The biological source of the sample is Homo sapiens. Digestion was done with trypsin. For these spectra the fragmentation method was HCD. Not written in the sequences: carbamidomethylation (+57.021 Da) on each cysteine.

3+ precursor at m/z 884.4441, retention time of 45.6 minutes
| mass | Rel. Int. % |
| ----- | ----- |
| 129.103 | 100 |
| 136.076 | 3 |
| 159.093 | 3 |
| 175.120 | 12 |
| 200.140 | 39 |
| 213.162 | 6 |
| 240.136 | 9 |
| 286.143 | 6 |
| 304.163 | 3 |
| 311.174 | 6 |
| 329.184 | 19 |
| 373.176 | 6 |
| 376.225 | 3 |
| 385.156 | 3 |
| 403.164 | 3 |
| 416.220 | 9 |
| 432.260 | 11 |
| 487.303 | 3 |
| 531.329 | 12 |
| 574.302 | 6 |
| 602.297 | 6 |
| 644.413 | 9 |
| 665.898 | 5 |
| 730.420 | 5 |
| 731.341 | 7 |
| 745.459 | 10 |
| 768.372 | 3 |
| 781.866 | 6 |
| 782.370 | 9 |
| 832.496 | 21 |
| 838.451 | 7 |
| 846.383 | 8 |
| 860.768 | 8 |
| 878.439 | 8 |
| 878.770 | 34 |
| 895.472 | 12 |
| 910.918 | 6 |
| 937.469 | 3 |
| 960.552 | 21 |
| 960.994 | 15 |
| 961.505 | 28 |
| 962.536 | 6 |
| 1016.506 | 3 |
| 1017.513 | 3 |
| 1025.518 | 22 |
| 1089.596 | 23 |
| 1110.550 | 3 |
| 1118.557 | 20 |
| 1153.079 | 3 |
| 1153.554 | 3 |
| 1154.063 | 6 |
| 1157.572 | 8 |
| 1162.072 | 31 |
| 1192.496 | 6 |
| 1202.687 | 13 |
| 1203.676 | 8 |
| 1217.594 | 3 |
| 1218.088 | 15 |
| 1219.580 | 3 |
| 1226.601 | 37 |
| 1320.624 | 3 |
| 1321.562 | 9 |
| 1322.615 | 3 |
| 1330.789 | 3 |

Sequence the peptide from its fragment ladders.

Precursor at m/z 884.4441 and 3+, hence neutral mass 2650.310 Da.

The y-ion series, read from the C-terminus, with a start of 19.018 (water plus a proton):
y1 175.120: +156.102 = R
y2 304.163: +129.043 = E
y3 432.260: +128.097 = K
y4 531.329: +99.069 = V
y5 644.413: +113.084 = L/I
y6 745.459: +101.046 = T
y7 832.496: +87.037 = S
y8 960.552: +128.056 = Q
y9 1089.596: +129.044 = E
y10 1202.687: +113.091 = L/I
y11 1330.789: +128.102 = K
What is left from the last y ion to MH+: 1320.53 = a gap of unknown composition

b series read N-terminus first; origin at a proton (1.007):
b2 200.140: +199.133 = a gap that may be A + K (this step gives no order)
b3 329.184: +129.044 = E
b4 416.220: +87.036 = S
b5 602.297: +186.077 = W
b6 731.341: +129.044 = E
b 1192.496: +461.155 = a gap of unknown composition

Across the two ladders, b 1192.496 to the complement of y 1330.789: 129.04 = E

That gives (199.133 Da)ESWE(461.155 Da)EKLEQSTLVKER; these steps do not settle the rest. L stands for leucine or isoleucine, which have the same mass.

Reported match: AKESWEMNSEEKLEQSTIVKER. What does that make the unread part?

Gap 199.133 -> AK (199.132)
Gap 461.155 -> MNSE (461.158)
Its calculated mass is 2650.291 Da, and the precursor gives 2650.310.

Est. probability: 99%
Ions assigned:
ion	m/z
y1	175.120
y2	304.163
y3	432.260
y4	531.329
y5	644.413
y6	745.459
y7	832.496
y8	960.552
y9	1089.596
y10	1202.687
y11	1330.789
y11++	665.898
y12++	730.420
y14++	838.451
y15++	895.472
y16++	960.994
y17++	1025.518
y18++	1118.557
y19++	1162.072
y20++	1226.601
y21+++	860.768
b2	200.140
b3	329.184
b4	416.220
b5	602.297
b6	731.341
b10	1192.496
b13++	781.866
b14++	846.383
y17-H2O++	1016.506
y19-H2O++	1153.079
y19-NH3++	1153.554
y20-H2O++	1217.594
y20-NH3++	1218.088
b3-H2O	311.174
a5	574.302
parent-H2O+++	878.439
parent-NH3+++	878.770
internal IV	213.162
internal ESW-H2O	385.156
internal ESW	403.164
immonium W	159.093
b13++ isotope	782.370
y19-NH3++ isotope	1154.063